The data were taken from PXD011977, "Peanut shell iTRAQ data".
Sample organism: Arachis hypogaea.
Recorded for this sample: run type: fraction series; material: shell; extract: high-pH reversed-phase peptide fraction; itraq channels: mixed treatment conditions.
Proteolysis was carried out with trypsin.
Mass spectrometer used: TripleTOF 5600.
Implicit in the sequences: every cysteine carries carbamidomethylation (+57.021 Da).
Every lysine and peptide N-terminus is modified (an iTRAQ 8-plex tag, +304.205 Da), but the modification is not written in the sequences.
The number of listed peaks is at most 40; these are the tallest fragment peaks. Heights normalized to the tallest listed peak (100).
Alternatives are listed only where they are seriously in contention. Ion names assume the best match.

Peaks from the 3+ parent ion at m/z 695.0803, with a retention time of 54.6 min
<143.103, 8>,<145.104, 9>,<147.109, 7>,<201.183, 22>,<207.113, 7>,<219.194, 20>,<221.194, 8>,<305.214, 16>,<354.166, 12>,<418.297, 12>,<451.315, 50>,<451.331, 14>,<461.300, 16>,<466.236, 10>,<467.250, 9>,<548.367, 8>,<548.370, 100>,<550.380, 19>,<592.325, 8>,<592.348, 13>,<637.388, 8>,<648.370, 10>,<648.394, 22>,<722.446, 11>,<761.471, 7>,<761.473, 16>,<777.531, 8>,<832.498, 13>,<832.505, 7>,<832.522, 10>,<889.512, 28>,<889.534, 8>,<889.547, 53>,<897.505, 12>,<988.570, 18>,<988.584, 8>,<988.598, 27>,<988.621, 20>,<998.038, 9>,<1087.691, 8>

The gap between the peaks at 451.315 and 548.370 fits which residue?
The gap is 97.055, which matches proline (P), residue mass 97.053.

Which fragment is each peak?
451.315 is y1; 548.370 is y2; 897.505 is y5; 418.297 is b1; 648.394 is b3; 761.471 is b4; 832.505 is b5; 889.534 is b6; 988.598 is b7; 305.214 is cleaved tag

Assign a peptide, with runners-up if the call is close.
  ITEIAGVVVSFDPK | 99%